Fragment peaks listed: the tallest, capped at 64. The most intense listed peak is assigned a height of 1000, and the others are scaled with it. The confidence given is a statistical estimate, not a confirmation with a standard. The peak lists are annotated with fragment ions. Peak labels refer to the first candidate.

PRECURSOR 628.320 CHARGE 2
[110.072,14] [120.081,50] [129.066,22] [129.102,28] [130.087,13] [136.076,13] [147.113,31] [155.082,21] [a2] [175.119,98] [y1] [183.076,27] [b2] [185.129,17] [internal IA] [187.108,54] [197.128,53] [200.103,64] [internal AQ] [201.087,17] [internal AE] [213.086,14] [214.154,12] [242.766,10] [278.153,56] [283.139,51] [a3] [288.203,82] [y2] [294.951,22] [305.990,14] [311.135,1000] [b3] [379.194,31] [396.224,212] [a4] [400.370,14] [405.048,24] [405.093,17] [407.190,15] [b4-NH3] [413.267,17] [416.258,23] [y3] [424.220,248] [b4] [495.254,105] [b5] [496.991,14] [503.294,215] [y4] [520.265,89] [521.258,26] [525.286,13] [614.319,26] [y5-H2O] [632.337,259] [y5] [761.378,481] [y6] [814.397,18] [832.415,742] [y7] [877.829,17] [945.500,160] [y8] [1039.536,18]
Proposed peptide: (pyro)-QAQIAEESQIR (prob. 99%)
Elemental formula: C52H86N16O20; Theoretical neutral mass: 1254.6204 Da; Intensity explained: 85%; Taxon: Homo sapiens; Stretches of unproven order: Q1-A2

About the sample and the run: Organism of origin: Homo sapiens. Acquired with HCD fragmentation.